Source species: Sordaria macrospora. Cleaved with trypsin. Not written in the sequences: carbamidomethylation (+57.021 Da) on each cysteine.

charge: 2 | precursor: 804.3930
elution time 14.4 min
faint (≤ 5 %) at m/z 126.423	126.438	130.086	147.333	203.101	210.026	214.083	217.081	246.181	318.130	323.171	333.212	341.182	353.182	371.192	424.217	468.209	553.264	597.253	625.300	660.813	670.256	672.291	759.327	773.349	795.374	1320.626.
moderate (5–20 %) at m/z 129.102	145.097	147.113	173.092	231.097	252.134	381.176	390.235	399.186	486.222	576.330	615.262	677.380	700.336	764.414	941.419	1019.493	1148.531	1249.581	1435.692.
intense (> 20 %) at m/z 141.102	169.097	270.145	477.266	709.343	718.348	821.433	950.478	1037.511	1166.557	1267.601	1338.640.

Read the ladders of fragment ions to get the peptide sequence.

The precursor at m/z 804.3930 with charge 2+ has a neutral mass of 1606.771 Da.

Start at 19.018 (water plus a proton) and follow the y series from the C-terminus:
y1 147.113: +128.095 = K
y2 246.181: +99.068 = V
y3 333.212: +87.031 = S
y4 390.235: +57.023 = G
y5 477.266: +87.031 = S
y6 576.330: +99.064 = V
y7 677.380: +101.050 = T
y8 764.414: +87.034 = S
y9 821.433: +57.019 = G
y10 950.478: +129.045 = E
y11 1037.511: +87.033 = S
y12 1166.557: +129.046 = E
y13 1267.601: +101.044 = T
y14 1338.640: +71.039 = A
y15 1435.692: +97.052 = P
Spacing between the final y ion and MH+: 172.09 = a gap consistent with A + T

b ions: N-terminus first, starting mass one proton (1.007):
b2 173.092: +172.085 = a gap consistent with A + T
b3 270.145: +97.053 = P
b4 341.182: +71.037 = A

Together the steps give [gap 172.085]PATESEGSTVSGSVK, with each open stretch written as its mass.

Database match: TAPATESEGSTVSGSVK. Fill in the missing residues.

The gap of 172.085 is TA, calculated 172.085.
Total: 1606.769 Da calculated, 1606.771 Da from the precursor.

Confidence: 99%
Assignments: y15++ = 718.348 | y11 = 1037.511 | y13 = 1267.601 | y9 = 821.433 | y15-H2O++ = 709.343 | y12 = 1166.557 | int(AP) = 169.097 | y10 = 950.478 | b3 = 270.145 | y14 = 1338.640 | y5 = 477.266 | int(AP-CO) = 141.102 | y15 = 1435.692 | int(PATE) = 399.186 | y8 = 764.414 | a2 = 145.097 | b3-H2O = 252.134 | b2 = 173.092 | y13-H2O = 1249.581 | y7 = 677.380 | y1 = 147.113 | y11-H2O = 1019.493 | y6 = 576.330 | y4 = 390.235 | int(PATESE) = 615.262 | y1-H2O = 129.102 | y12-H2O = 1148.531 | int(TE) = 231.097 | int(PATES) = 486.222 | y13-H2O++ = 625.300 | y2 = 246.181 | int(TE-CO) = 203.101 | y1-NH3 = 130.086 | y14-H2O = 1320.626 | b4-H2O = 323.171 | y14-H2O++ = 660.813 | b4 = 341.182 | int(TES) = 318.130 | y3 = 333.212 | b6-H2O = 553.264 | int(ES) = 217.081 | b5-H2O = 424.217